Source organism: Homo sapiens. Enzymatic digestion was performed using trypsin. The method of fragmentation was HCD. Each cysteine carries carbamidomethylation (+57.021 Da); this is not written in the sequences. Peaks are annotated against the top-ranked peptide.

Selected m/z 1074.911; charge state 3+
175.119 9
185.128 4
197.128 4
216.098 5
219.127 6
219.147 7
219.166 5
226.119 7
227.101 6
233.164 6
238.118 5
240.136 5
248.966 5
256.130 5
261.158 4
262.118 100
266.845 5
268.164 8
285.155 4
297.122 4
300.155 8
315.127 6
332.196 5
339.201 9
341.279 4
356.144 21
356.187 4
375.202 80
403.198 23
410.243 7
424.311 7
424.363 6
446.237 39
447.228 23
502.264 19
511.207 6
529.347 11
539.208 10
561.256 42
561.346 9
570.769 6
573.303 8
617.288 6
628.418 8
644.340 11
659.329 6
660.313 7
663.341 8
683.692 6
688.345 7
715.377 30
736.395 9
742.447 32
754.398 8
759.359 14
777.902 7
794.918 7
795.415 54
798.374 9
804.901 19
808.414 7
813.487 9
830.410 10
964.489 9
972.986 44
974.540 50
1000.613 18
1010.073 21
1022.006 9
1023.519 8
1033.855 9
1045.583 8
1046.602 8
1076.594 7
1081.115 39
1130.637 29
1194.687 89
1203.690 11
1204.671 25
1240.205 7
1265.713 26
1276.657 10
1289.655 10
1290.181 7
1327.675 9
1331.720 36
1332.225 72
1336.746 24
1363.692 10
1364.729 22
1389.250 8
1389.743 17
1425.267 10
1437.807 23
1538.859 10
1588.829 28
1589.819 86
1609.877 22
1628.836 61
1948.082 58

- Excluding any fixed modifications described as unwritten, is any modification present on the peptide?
  Yep: carbamylation on the N-terminus.

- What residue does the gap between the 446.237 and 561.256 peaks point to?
  The peaks are 115.019 apart, matching aspartate (D) with residue mass 115.027.

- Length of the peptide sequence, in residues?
  35 residues long.

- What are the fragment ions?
  185.13  LA internal
197.13  PV internal
233.16  FL-CO internal
238.12  PSA-H2O internal
240.14  AAP internal
256.13  PSA internal
261.16  FL internal
262.12  b2
268.16  APV internal
285.16  AAAA internal
300.16  LAD internal
332.20  FLA internal
339.20  AAPV internal
375.20  b3
403.20  PSAF internal
446.24  b4
502.26  PSAFV internal
561.26  b5
573.30  PSAFVA internal
742.45  y7
798.37  b8-H2O
813.49  y8
974.54  y22++
1010.07  y23++
1045.58  y24++
1081.12  y25++
1130.64  y26++
1194.69  y13
1265.71  y14
1331.72  y30++
1332.23  y30++ isotope
1336.75  y15
1389.25  b31++
1389.74  b31++ isotope
1437.81  y16
1538.86  y17
1609.88  y18
1948.08  y22

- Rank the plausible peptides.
  (carb)-AFLADPSAFVAAAPVAAATTAAPAAAAAPAKVEAK
Reliability: 0.99
Close rivals: none found

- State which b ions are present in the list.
  b2, b3, b4, b5 and b31.

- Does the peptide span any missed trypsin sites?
  The sequence shows 1: after K31.

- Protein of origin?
  Large ribosomal subunit protein uL10 (RPLP0, P05388), residues 267 to 301.